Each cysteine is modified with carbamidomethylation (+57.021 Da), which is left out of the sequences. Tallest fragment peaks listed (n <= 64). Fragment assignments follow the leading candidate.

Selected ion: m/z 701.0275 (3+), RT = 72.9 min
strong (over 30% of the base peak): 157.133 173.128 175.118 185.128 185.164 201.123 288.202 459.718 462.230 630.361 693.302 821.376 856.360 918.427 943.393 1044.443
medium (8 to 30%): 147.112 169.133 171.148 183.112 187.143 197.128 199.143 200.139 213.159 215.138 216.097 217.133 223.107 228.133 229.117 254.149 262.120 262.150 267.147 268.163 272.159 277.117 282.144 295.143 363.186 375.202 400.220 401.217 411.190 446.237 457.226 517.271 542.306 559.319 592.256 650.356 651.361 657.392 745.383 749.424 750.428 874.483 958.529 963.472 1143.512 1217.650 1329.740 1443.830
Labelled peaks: 147.112 y1; 363.186 y3; 592.256 y5; 693.302 y6; 856.360 y7; 943.393 y8; 1044.443 y9; 1143.512 y10; 185.128 b2; 446.237 b4; 559.319 b5; 630.361 b6; 958.529 b9; 157.133 a2; 254.149 LAS-H2O internal; 272.159 LAS internal; 375.202 IFN internal; 400.220 LASQ internal
Possible sequences:
1) AIFNLASQLVTSYTNDSEK - 90%
Molecular formula: C92H145N23O33
Theoretical neutral mass: 2100.0375 Da
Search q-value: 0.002
Observed mass: 2100.061 Da
Residues the ladder does not order: A1-I2, F3-N4, S7-L9, N15-D16, S17-E18

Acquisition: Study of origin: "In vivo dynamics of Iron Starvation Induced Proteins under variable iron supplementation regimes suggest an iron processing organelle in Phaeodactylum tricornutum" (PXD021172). The biological source of the sample is Phaeodactylum tricornutum. Sample details: material: cells. The sample was digested using trypsin. Measurements were performed with Q Exactive Plus as the instrument.